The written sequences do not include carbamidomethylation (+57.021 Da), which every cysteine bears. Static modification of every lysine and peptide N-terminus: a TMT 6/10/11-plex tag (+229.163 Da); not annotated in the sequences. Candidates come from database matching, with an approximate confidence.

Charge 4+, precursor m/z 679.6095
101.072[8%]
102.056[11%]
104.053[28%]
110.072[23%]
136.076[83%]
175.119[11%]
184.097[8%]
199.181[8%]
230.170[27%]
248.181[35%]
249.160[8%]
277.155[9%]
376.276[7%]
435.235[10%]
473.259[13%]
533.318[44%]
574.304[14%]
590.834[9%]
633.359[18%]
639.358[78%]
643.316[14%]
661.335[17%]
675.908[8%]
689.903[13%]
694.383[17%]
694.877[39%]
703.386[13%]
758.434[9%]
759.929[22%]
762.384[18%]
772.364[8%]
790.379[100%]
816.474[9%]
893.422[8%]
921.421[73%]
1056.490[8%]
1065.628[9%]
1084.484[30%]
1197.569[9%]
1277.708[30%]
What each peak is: 175.119 y1 | 435.235 y3 | 1065.628 y7 | 533.318 y7^2 | 590.834 y8^2 | 1277.708 y9 | 639.358 y9^2 | 703.386 y10^2 | 759.929 y11^2 | 816.474 y12^2 | 473.259 b3 | 574.304 b4 | 661.335 b5 | 790.379 b6 | 921.421 b7 | 1084.484 b8 | 1197.569 b9 | 694.383 y10-18^2 | 694.877 y10-17^2 | 772.364 b6-18 | 762.384 a6 | 893.422 a7 | 1056.490 a8 | 249.160 internal YL-28 | 277.155 internal YL | 101.072 imm(Q) | 102.056 imm(E) | 104.053 imm(M) | 136.076 imm(Y) | 230.170 whole tag
Match: GGETSEMYLIQPDSSVKPYR
Match probability: 99%
Not ruled out: none found
PTMs: only the fixed ones
Mass error: +3.6 ppm
Bonds covered: 13 of 19
Protein match: Fibrinogen beta chain (FGB, P02675)
Protein's organism: Homo sapiens
Neutral mass: 2714.409 Da
Order not fixed by the main ion series: G1-E3, S14-K17, P18-Y19

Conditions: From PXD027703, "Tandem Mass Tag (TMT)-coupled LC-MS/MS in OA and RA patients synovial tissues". Biological source: Homo sapiens. The sample: run type: fraction series; material: synovial tissue; mixed groups: rheumatoid arthritis pools and osteoarthritis pools; extract: high pH reversed-phase peptide fraction. The proteins underwent trypsin digestion. These are HCD spectra acquired on Q Exactive.